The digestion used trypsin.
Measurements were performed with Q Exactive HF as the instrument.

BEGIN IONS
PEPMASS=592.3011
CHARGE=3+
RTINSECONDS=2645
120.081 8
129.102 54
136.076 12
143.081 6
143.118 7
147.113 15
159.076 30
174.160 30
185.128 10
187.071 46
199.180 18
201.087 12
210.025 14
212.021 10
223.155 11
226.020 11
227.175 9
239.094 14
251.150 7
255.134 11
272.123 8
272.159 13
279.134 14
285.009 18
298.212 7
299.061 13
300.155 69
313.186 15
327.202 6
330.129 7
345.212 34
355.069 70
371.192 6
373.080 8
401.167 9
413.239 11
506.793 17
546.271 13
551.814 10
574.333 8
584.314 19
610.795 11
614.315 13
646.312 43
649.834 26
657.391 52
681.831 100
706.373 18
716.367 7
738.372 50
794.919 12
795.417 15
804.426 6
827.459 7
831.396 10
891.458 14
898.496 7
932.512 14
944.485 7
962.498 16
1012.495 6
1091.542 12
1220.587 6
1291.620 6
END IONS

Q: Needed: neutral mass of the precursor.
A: (m/z − 1.00728) × 3 = 1773.881 Da.

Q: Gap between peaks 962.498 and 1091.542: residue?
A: The gap is 129.044, which matches glutamate (E), residue mass 129.043.

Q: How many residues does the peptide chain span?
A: Its length is 17 residues.

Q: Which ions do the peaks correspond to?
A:
147.113: y1+
345.212: y3+
657.391: y6+
804.426: y7+
891.458: y8+
962.498: y9+
1091.542: y10+
546.271: y10++
1220.587: y11+
610.795: y11++
1291.620: y12+
646.312: y12++
681.831: y13++
738.372: y14++
794.919: y15++
187.071: b2+
300.155: b3+
413.239: b4+
129.102: y1-H2O+
327.202: y3-H2O+
827.459: y8-CH4SO+
898.496: y9-CH4SO+
944.485: y9-H2O+
614.315: y12-CH4SO++
649.834: y13-CH4SO++
706.373: y14-CH4SO++
159.076: a2+
272.159: a3+
143.081: AA internal
185.128: AL internal
199.180: LL-CO internal
201.087: AE internal
227.175: LL internal
272.123: AAE internal
298.212: ALL internal
313.186: PSK internal
330.129: AEE internal
401.167: AAEE internal
795.417: y15++ isotope

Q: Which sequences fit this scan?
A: DALLAAEEASM(ox)PSKPTK
Certainty: secure

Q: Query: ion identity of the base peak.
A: The annotation at m/z 681.831 is y13++, which stands for the last 13 residues (AAEEASMPSKPTK), charge 2+.

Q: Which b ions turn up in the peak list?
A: b2, b3 and b4.